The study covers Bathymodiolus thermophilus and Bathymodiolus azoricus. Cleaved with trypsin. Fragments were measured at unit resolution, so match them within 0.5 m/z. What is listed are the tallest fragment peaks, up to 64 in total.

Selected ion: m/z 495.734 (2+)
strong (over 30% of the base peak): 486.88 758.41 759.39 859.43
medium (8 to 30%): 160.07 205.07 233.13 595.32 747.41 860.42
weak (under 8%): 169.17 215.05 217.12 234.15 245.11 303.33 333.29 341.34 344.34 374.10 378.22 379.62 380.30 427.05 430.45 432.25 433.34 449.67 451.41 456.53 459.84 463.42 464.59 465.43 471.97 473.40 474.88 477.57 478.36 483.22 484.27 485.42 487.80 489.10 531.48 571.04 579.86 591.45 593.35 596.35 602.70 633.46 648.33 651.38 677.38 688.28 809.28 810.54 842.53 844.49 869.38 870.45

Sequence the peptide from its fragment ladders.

The precursor has m/z 495.734 and charge 2+, which gives a neutral mass of 989.453 Da.

y ions in order from the C-terminus, measured from water plus a proton (19.018):
y(n) 303.33: +284.31 = a gap (could be F + H, or H + M(+15.99), or K/Q + R, in either order)
y(n) 432.25: +128.92 = E
y(n) 595.32: +163.07 = Y
y(n) 758.41: +163.09 = Y
y(n) 859.43: +101.02 = T
From the final y ion to the full peptide (MH+): 131.03 = M

b series, reading in from the N-terminus, initial value a proton (1.007):
b2 233.13: +232.12 = a gap (could be C + E, or M + T, in either order)
b(n) 844.49: +611.36 = an unassigned stretch
Subtracting water and the last b ion from MH+: 127.96 = K/Q

Given the precursor mass, the b ion at 844.49 and the y ion at 303.33 break bonds that are 156.35 apart: a gap (could be R, or G + V, in either order)

Sequence with mass gaps: MTYYE{156.35}(K/Q).

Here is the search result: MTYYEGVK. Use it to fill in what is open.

156.35: GV, 156.090 by calculation
Whole peptide: calculated 989.453 Da, measured 989.453.

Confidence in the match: 0.99
Fragment ions:
- y3, 303.33
- y4, 432.25
- y5, 595.32
- y6, 758.41
- y7, 859.43
- b2, 233.13
- b7, 844.49
- b2-H2O, 215.05
- b3-H2O, 378.22
- a2, 205.07
- prec-H2O++, 486.88
- y4 isotope, 433.34
- y5 isotope, 596.35
- y6 isotope, 759.39
- y7 isotope, 860.42